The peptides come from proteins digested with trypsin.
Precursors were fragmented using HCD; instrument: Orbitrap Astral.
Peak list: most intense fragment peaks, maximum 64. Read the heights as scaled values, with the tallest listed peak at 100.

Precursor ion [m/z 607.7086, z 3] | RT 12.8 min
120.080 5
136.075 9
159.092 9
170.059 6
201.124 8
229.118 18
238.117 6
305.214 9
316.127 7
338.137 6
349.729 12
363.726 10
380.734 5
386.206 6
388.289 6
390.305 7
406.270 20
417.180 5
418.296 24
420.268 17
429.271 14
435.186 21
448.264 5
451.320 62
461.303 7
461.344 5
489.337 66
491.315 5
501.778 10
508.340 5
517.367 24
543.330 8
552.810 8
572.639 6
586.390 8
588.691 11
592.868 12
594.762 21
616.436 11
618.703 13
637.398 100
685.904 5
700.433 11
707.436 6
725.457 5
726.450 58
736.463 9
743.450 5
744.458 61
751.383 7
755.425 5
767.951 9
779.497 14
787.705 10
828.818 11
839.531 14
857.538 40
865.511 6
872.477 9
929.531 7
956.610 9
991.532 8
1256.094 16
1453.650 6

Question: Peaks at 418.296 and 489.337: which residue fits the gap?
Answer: The distance between the peaks is 71.041, which fits the residue mass of alanine (A), 71.037.

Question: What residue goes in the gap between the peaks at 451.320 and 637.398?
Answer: The residue mass of tryptophan (W) is 186.079, which matches the gap of 186.078.

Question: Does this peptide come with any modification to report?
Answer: Yes. Modification entry: a TMTpro tag on the N-terminus and a TMTpro tag on K11.

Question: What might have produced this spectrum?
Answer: (+304.21)-LAPGTIVEVWK(+304.21) 99%

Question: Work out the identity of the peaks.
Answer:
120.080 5 unknown
136.075 9 unknown
159.092 9 immonium W
170.059 6 unknown
201.124 8 int. VE-CO
229.118 18 int. VE
238.117 6 unknown
305.214 9 whole tag
316.127 7 unknown
338.137 6 unknown
349.729 12 unknown
363.726 10 unknown
380.734 5 unknown
386.206 6 unknown
388.289 6 unknown
390.305 7 a1+
406.270 20 unknown
417.180 5 unknown
418.296 24 b1+
420.268 17 unknown
429.271 14 unknown
435.186 21 unknown
448.264 5 unknown
451.320 62 y1+
461.303 7 unknown
461.344 5 a2+
489.337 66 b2+
491.315 5 unknown
501.778 10 unknown
508.340 5 unknown
517.367 24 unknown
543.330 8 unknown
552.810 8 unknown
572.639 6 unknown
586.390 8 b3+
588.691 11 unknown
592.868 12 unknown
594.762 21 unknown
616.436 11 unknown
618.703 13 unknown
637.398 100 y2+
685.904 5 unknown
700.433 11 unknown
707.436 6 unknown
725.457 5 unknown
726.450 58 b5-H2O+
736.463 9 y3+
743.450 5 unknown
744.458 61 b5+
751.383 7 unknown
755.425 5 unknown
767.951 9 unknown
779.497 14 unknown
787.705 10 unknown
828.818 11 unknown
839.531 14 b6-H2O+
857.538 40 b6+
865.511 6 y4+
872.477 9 unknown
929.531 7 unknown
956.610 9 b7+
991.532 8 unknown
1256.094 16 unknown
1453.650 6 unknown

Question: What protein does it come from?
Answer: Beta-hexosaminidase subunit beta (HEXB, P07686), residues 415 to 425.